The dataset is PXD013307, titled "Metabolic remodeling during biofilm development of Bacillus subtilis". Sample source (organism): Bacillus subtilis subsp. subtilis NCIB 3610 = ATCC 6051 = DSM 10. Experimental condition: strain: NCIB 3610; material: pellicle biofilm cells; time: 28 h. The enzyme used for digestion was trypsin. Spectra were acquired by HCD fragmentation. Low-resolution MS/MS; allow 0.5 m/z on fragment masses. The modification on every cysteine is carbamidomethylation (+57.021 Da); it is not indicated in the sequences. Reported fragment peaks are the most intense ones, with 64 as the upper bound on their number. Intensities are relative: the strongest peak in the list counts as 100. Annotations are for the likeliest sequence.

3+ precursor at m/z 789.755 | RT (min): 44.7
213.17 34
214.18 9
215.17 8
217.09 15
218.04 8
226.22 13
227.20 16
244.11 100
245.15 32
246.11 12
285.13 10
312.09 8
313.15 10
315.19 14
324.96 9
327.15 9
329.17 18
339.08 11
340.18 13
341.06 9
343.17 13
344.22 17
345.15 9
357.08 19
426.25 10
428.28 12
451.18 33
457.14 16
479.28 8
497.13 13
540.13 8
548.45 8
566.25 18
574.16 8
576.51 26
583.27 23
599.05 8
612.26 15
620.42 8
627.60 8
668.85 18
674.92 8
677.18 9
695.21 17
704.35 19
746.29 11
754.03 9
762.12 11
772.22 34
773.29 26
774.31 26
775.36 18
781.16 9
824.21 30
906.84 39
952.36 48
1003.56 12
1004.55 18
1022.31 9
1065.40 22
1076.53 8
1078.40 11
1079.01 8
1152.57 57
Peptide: no reliable match